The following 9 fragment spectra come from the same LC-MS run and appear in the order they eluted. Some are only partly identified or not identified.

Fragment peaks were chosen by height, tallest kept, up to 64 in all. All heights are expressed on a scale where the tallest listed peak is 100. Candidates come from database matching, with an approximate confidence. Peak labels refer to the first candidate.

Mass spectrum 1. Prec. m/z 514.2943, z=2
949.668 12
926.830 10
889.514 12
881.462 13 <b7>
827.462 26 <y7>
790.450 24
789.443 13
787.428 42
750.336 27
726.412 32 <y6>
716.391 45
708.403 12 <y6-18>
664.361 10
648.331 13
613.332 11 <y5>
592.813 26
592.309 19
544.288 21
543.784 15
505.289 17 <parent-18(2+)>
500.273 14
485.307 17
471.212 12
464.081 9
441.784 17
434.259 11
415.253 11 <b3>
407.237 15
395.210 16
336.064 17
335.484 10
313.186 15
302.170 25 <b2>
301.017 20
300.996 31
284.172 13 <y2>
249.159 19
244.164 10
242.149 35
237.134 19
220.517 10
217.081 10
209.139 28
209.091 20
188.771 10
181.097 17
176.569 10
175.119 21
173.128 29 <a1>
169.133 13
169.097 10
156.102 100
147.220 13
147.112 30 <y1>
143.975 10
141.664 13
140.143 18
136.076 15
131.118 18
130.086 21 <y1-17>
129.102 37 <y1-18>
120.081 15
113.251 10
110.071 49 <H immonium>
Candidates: {"K[Lactyl]TITEVHK": 0.85}
Bond coverage: 5 of 7 | Measured neutral mass: 1026.574 Da

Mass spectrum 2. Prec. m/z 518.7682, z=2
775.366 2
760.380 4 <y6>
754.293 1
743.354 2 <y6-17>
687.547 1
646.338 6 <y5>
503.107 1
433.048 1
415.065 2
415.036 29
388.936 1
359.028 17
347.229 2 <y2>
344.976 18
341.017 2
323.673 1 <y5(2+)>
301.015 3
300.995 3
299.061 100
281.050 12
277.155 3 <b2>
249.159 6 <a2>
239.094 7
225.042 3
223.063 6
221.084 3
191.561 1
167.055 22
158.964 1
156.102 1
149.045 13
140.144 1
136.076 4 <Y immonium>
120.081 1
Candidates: {"LYNPSDK[Lactyl]K": 0.25, "LYNPSDKK[Lactyl]": 0.15}
Measured neutral mass: 1035.522 Da

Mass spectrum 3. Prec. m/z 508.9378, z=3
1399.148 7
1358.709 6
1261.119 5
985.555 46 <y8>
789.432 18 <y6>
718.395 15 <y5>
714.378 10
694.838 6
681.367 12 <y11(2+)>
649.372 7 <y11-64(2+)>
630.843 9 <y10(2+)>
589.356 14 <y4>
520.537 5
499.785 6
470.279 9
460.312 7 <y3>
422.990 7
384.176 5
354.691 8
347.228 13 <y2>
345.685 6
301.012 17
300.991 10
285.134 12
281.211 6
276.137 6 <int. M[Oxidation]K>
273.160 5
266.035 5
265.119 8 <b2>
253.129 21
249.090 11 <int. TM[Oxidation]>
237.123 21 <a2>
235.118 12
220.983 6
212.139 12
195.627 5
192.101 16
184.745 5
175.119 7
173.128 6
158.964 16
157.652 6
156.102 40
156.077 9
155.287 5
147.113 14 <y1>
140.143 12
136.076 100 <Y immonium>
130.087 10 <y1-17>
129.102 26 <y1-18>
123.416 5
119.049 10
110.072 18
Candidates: {"YTM[Oxidation]KPVAEELK[Lactyl]K": 0.90}
Bond coverage: 9 of 11 | Measured neutral mass: 1523.792 Da

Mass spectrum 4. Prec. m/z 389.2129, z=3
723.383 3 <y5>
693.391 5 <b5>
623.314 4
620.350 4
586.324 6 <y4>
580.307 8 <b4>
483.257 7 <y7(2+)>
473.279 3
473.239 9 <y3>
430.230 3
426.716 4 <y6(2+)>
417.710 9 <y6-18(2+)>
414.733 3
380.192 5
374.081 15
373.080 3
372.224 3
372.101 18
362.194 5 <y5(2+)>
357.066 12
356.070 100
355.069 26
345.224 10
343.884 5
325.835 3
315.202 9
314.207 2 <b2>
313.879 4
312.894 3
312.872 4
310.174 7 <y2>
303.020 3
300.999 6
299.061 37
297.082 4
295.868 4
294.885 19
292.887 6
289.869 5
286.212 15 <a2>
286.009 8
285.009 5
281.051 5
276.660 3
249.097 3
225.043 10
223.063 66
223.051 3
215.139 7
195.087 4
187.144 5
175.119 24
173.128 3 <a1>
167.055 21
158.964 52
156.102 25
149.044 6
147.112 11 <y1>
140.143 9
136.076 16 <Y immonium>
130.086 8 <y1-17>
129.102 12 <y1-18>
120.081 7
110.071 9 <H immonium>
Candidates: {"K[Lactyl]IEHLYYK": 0.75}
Measured neutral mass: 1164.617 Da

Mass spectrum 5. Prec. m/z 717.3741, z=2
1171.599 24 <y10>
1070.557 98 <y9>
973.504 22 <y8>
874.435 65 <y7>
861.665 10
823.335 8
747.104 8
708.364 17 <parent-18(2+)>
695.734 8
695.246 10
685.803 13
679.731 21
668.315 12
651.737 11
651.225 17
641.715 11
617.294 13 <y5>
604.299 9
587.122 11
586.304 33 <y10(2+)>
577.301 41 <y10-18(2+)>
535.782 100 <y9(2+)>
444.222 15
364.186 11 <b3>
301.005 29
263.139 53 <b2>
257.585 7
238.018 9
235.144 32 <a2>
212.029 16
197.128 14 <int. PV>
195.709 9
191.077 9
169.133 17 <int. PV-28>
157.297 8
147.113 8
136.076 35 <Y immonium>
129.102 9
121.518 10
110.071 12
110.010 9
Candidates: {"VYTPVGK[Lactyl]QEQGR": 0.40}
Measured neutral mass: 1432.734 Da

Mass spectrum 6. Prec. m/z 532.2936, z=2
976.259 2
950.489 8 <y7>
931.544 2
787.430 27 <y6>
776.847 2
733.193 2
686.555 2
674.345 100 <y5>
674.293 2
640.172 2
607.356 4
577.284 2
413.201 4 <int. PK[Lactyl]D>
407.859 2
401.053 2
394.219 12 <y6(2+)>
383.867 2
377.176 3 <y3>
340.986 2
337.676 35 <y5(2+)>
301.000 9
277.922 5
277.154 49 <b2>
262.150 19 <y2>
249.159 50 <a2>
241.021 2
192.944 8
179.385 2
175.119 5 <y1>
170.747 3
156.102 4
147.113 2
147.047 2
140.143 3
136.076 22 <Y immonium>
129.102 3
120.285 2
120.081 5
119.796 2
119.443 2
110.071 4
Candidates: {"LYIPK[Lactyl]DSR": 0.90}
Bond coverage: 6 of 7 | Measured neutral mass: 1062.573 Da

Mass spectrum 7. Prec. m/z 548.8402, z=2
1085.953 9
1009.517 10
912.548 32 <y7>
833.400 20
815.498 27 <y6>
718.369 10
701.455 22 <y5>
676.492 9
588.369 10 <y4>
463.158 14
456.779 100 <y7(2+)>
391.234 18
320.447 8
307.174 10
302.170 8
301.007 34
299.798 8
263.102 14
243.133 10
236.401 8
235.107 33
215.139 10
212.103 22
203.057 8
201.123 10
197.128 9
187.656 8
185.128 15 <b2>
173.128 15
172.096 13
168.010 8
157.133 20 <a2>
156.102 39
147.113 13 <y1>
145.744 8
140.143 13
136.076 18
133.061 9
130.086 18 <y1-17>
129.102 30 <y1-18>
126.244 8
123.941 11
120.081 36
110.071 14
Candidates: {"LAPNLQK[Lactyl]LK": 0.90}
Bond coverage: 5 of 8 | Measured neutral mass: 1095.666 Da

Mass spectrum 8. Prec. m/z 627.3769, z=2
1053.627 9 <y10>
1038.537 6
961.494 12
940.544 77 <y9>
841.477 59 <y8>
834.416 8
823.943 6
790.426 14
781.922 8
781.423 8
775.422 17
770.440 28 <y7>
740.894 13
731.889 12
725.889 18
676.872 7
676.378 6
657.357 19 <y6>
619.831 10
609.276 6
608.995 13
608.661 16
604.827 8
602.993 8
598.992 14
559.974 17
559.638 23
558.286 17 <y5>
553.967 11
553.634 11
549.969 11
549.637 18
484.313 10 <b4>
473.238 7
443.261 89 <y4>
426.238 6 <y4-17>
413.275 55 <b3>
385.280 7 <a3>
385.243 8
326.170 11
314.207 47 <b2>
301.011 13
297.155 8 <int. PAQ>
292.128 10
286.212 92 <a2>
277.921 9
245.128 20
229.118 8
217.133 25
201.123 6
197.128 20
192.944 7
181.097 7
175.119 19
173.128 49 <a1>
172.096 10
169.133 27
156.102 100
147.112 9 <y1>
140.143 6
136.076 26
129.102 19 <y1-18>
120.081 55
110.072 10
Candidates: {"K[Lactyl]LVALVDPAQK": 0.90}
Bond coverage: 8 of 10 | Measured neutral mass: 1252.739 Da

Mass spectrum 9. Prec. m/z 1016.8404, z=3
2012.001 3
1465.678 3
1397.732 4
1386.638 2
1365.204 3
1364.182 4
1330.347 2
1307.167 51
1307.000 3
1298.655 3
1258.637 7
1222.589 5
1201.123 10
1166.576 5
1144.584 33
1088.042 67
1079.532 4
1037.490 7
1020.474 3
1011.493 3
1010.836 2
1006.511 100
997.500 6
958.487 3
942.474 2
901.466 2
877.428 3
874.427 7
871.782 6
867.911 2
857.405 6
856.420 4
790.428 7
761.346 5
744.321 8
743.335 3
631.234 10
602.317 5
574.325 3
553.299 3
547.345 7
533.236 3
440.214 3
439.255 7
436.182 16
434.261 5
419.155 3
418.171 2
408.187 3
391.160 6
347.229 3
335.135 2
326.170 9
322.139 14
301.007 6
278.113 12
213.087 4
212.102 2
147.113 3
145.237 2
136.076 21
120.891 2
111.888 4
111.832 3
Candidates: not identified
Measured neutral mass: 3047.499 Da

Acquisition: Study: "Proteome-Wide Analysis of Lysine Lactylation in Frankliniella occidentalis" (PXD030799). Sampled organism(s): Frankliniella sp. BIOUG14947-G11. Survey of lysine lactylation across the proteome of the western flower thrips, a vector of plant viruses. Whole thrips proteins were digested and lactylated peptides were enriched with an anti-lactyllysine antibody; there are no experimental groups. Whole thrips ground in liquid nitrogen, urea lysis, TCA precipitation, trypsin digestion, anti-L-lactyllysine antibody immunoaffinity enrichment; nanoLC reversed-phase C18, 60 min gradient, Orbitrap data-dependent MS/MS (HCD). Experimental condition: material: whole insect; extract: anti-lactyllysine immunoaffinity enrichment. Proteolysis was carried out with trypsin. Spectra were acquired by HCD fragmentation; the instrument was Q Exactive HF.